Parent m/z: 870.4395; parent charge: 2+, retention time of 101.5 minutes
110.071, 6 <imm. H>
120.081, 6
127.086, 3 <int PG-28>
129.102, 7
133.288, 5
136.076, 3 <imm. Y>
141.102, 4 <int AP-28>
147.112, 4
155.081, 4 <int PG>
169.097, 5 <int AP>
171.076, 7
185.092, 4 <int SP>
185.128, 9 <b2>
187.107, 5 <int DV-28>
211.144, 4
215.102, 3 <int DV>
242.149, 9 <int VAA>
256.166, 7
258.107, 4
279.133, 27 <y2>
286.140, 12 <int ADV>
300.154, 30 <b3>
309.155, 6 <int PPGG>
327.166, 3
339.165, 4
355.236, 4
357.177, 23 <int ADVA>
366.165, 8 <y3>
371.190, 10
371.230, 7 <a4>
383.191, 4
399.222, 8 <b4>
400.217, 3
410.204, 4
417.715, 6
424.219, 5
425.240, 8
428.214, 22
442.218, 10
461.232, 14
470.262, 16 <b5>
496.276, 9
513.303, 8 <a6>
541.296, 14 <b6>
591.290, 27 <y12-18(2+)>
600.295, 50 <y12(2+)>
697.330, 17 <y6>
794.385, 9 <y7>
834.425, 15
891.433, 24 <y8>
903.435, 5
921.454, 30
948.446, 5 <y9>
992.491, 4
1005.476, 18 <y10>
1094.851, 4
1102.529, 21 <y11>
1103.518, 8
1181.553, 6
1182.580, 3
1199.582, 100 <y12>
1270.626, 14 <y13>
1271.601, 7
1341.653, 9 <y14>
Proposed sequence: LADVAAPPGGPPPPHSPY
Assignment confidence: very strong
Modified residues: none | Formula: C81H118N20O23 | Calculated mass: 1738.8679 Da | Precursor mass error: -2.0 ppm | Source protein: SRC kinase signaling inhibitor 1 (SRCIN1, Q9C0H9) | Protein positions: 478-495 | Organism: Homo sapiens | Measured neutral mass: 1738.864 Da | Specificity: one end was not made by the enzyme

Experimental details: The sample originates from Homo sapiens. The sample: material: brain; extract: sarkosyl-insoluble fraction; method: label-free LC-MS/MS, Q Exactive Plus. Enzymatic digestion was performed using trypsin. Ions fragmented via HCD.